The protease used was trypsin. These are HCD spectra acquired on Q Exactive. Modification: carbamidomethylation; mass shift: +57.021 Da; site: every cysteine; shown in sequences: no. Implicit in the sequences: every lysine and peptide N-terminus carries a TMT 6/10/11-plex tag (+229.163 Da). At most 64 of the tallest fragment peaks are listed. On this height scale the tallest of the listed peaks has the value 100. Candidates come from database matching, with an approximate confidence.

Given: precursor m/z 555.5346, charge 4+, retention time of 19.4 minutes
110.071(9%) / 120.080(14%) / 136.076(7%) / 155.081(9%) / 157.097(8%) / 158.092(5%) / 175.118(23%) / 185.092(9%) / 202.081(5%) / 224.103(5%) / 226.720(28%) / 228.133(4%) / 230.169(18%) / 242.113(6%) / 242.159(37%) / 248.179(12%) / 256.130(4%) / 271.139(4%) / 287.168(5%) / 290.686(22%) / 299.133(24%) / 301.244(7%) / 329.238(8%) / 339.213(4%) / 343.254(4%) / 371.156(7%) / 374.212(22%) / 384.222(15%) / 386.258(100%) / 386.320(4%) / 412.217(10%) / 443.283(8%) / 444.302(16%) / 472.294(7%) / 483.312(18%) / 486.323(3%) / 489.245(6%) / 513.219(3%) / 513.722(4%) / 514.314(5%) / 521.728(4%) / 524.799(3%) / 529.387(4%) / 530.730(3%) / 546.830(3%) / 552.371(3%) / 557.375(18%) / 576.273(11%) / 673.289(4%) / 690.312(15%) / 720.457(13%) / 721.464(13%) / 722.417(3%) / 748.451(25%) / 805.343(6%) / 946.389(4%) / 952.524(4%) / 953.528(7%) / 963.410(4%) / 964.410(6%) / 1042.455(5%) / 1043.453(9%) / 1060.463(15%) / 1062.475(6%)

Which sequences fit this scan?
VGPPPAPSGGLPGTDNSDQAR 0.99

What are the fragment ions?
386.258,b2+
748.451,b6+
299.133,int PSGG
175.118,y1+
374.212,y3+
230.169,tag ion
483.312,b3+
1060.463,y10+
690.312,y6+
720.457,a6+
576.273,y5+
412.217,int PSGGL
1043.453,y10-NH3+
155.081,int GP
185.092,int PS
329.238,b1+
157.097,int PS-CO
371.156,int PGTD
301.244,a1+
489.245,y4+
805.343,y7+
242.113,int PSG
224.103,int PSG-H2O
202.081,int NS
1042.455,y10-H2O+
158.092,y1-NH3+
946.389,y9-NH3+
963.410,y9+
673.289,y6-NH3+
521.728,y10-H2O++
256.130,int APS
228.133,int GGL
530.730,y10++

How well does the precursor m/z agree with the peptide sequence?
The expected m/z is 555.5368, making the error -4.0 ppm.